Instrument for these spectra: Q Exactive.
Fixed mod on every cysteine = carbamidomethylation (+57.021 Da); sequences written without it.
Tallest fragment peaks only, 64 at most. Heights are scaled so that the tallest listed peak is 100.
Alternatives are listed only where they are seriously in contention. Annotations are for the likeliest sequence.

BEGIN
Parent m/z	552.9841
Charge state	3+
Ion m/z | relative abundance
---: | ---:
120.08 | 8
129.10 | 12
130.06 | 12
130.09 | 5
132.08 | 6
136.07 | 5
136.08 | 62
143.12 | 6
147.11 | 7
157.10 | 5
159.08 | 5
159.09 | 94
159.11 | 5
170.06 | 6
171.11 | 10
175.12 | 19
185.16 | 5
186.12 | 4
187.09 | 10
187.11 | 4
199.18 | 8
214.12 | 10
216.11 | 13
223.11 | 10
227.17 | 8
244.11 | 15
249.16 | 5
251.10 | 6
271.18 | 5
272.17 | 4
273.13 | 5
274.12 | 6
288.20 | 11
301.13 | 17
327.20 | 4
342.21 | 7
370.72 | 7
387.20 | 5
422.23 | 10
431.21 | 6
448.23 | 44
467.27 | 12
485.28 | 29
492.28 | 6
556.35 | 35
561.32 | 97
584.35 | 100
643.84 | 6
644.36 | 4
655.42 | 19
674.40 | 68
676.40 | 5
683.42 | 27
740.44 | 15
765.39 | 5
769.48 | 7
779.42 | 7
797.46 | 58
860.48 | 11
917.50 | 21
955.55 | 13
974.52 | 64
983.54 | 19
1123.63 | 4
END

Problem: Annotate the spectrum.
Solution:
175.12 y1
288.20 y2
448.23 y3
561.32 y4
674.40 y5
860.48 y6
917.50 y7
974.52 y8
485.28 b5
584.35 b6
683.42 b7
342.21 b7^2+
740.44 b8
370.72 b8^2+
797.46 b9
983.54 b10
492.28 b10^2+
271.18 y2-NH3
431.21 y3-NH3
422.23 y6-NH3^2+
467.27 b5-H2O
556.35 a6
655.42 a7
769.48 a9
955.55 a10
129.10 internal VG-CO
143.12 internal AV-CO
157.10 internal VG
159.08 internal AS
159.11 internal SV-CO
171.11 internal AV
187.11 internal SV
199.18 internal LL-CO
214.12 internal VGG
216.11 internal GW-CO
227.17 internal LL
244.11 internal GW
274.12 internal LC
301.13 internal GGW
387.20 internal LLC
159.09 imm. W

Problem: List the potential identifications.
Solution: RAVASVVGGWLLCLR (secure)